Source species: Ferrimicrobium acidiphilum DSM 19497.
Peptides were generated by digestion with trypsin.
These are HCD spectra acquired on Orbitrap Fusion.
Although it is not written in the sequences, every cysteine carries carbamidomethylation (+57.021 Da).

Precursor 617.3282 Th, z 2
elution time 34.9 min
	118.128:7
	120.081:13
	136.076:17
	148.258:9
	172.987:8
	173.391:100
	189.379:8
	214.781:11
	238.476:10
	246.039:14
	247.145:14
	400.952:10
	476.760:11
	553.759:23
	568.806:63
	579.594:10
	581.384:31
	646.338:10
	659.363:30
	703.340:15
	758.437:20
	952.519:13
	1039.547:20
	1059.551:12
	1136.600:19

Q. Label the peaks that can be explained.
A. {"659.363": "y6", "758.437": "y7", "952.519": "y9", "476.760": "y9(2+)", "1039.547": "y10", "1136.600": "y11", "568.806": "y11(2+)", "646.338": "b7", "703.340": "b8", "1059.551": "b11"}

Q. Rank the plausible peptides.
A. PPSGHVAGVWAR (very strong, 99%)

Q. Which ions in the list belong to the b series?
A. b7, b8 and b11.

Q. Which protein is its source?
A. Phage tail sheath protein (FEAC_28460, A0A0D8FR14), residues 338 to 349.

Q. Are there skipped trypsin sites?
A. None were missed.